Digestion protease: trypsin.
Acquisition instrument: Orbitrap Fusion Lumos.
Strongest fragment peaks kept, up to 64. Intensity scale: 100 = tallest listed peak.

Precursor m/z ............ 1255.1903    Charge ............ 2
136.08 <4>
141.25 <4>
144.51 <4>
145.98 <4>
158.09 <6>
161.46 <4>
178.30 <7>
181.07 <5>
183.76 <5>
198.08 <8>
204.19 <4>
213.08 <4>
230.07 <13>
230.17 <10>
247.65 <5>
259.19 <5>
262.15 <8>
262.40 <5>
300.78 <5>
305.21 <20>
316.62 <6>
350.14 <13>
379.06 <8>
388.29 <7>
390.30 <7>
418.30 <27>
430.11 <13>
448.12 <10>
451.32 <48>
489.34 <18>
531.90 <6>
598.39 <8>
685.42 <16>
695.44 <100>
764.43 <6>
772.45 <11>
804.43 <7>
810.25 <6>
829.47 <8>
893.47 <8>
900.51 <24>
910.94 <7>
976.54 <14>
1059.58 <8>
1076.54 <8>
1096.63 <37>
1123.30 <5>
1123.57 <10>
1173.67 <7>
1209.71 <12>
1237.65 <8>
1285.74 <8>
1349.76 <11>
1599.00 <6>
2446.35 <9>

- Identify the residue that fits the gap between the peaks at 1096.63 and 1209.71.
  gap=113.08; residue=leucine or isoleucine (L/I); residue mass=113.08

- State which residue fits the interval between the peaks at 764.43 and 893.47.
  Gap 129.04: glutamate (E), residue mass 129.04.

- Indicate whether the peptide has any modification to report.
  Yes, a TMTpro tag on the N-terminus, oxidation on M3, oxidation on M7 and a TMTpro tag on K17.

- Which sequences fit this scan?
  (+304.21)-LAM(+15.99)QEFM(+15.99)ILPVGASSFK(+304.21), probability 99%

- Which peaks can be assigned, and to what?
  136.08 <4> [none]
141.25 <4> [none]
144.51 <4> [none]
145.98 <4> [none]
158.09 <6> [none]
161.46 <4> [none]
178.30 <7> [none]
181.07 <5> [none]
183.76 <5> [none]
198.08 <8> [none]
204.19 <4> [none]
213.08 <4> [none]
230.07 <13> [none]
230.17 <10> [none]
247.65 <5> [none]
259.19 <5> [none]
262.15 <8> [none]
262.40 <5> [none]
300.78 <5> [none]
305.21 <20> [intact tag]
316.62 <6> [none]
350.14 <13> [none]
379.06 <8> [none]
388.29 <7> [none]
390.30 <7> [a1]
418.30 <27> [b1]
430.11 <13> [none]
448.12 <10> [none]
451.32 <48> [y1]
489.34 <18> [b2]
531.90 <6> [none]
598.39 <8> [y2]
685.42 <16> [y3]
695.44 <100> [none]
764.43 <6> [b4]
772.45 <11> [y4]
804.43 <7> [none]
810.25 <6> [none]
829.47 <8> [b5-CH4SO]
893.47 <8> [b5]
900.51 <24> [y6]
910.94 <7> [none]
976.54 <14> [b6-CH4SO]
1059.58 <8> [none]
1076.54 <8> [none]
1096.63 <37> [y8]
1123.30 <5> [none]
1123.57 <10> [b7-CH4SO]
1173.67 <7> [none]
1209.71 <12> [y9]
1237.65 <8> [none]
1285.74 <8> [none]
1349.76 <11> [none]
1599.00 <6> [none]
2446.35 <9> [none]

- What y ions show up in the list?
  y1, y2, y3, y4, y6, y8 and y9.

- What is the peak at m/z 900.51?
  The peak at m/z 900.51 belongs to y6, i.e. the last 6 residues (GASSFK), charge 1+.

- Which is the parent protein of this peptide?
  Beta-enolase (Eno3, P21550), residues 163 to 179.

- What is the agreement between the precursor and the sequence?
  m/z calculated: 1255.1881. Resulting error: +1.7 ppm.